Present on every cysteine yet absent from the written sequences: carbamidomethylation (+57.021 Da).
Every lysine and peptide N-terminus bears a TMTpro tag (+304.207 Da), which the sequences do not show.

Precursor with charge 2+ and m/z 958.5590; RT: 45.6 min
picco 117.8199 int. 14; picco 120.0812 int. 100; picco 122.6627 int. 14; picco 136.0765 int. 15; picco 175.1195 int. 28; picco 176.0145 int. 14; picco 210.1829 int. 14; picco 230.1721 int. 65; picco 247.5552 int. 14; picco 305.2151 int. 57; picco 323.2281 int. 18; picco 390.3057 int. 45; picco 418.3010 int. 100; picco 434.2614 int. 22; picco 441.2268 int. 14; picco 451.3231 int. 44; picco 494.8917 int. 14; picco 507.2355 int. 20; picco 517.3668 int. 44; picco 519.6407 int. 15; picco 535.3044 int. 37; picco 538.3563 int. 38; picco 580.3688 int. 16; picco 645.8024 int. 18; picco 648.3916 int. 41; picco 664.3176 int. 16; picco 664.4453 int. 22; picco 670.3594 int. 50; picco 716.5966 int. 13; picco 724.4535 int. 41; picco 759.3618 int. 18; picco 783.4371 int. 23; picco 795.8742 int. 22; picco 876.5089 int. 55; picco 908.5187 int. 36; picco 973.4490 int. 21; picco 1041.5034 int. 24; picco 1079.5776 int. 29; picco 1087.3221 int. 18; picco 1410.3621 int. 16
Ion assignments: 451.3231 [y1], 538.3563 [y2], 724.4535 [y4], 418.3010 [b1], 517.3668 [b2], 664.4453 [b3], 908.5187 [b5], 1079.5776 [b7], 390.3057 [a1], 120.0812 [imm. F], 305.2151 [intact tag]
First choice: IVFEDGNISVSK (confident, 99%)
Calculated mass: 1915.0912 Da
Precursor mass error: +6.4 ppm
Cleavages seen: 8 of 11
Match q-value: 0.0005
Protein's organism: Mus musculus
Observed mass: 1915.103 Da
Order not fixed by the main ion series: E4-D5, G6-N7, S9-V10

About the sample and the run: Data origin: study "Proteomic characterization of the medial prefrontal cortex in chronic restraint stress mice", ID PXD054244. The sample was sourced from Mus musculus. The sample: material: medial prefrontal cortex. Protein cleavage by trypsin. Measurements were performed with Orbitrap Fusion Lumos as the instrument.